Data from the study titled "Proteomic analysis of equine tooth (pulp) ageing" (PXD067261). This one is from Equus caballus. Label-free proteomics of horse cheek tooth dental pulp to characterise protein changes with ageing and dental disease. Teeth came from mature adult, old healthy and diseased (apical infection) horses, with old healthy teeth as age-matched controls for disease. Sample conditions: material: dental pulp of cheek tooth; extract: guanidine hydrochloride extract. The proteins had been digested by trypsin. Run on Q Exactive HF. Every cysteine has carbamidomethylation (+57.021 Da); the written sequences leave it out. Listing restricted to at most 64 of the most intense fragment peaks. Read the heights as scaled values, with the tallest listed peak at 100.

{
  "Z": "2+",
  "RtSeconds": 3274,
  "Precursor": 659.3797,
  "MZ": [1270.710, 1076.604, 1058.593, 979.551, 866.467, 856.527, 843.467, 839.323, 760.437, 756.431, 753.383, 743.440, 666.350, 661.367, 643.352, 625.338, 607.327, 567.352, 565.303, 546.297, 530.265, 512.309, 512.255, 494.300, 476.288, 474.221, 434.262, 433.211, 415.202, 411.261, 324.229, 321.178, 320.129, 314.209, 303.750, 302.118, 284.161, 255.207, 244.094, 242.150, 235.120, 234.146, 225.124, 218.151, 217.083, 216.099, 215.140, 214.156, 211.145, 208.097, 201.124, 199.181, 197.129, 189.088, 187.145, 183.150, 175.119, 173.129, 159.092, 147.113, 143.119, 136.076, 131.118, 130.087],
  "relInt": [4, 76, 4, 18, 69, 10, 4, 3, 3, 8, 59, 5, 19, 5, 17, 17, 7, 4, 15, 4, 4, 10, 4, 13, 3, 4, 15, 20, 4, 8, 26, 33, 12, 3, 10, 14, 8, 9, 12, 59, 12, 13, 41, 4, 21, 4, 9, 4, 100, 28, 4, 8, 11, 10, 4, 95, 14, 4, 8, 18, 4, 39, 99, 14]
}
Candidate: LQPLISTMISSK
Estimated probability: 0.99
Elemental formula: C58H104N14O18S; Monoisotopic mass: 1316.7374 Da; Error: +5.7 ppm; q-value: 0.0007; Protein: Transcobalamin 1 (TCN1, A0A9L0T6I6); Protein positions: 43-54; Neutral mass: 1316.745 Da; Stretches of unproven order: L1-Q2
Fragment assignments: 130.087 -> y1-NH3 | 147.113 -> y1 | 214.156 -> a2 | 225.124 -> b2-NH3 | 234.146 -> y2 | 242.150 -> b2 | 302.118 -> internal-STM-H2O | 314.209 -> internal-LIS | 320.129 -> internal-STM | 321.178 -> y3 | 324.229 -> internal-PLI | 411.261 -> internal-PLIS | 433.211 -> internal-ISTM | 434.262 -> y4 | 512.309 -> internal-PLIST | 565.303 -> y5 | 643.352 -> internal-PLISTM | 666.350 -> y6 | 753.383 -> y7 | 866.467 -> y8 | 979.551 -> y9 | 1058.593 -> y10-H2O | 1076.604 -> y10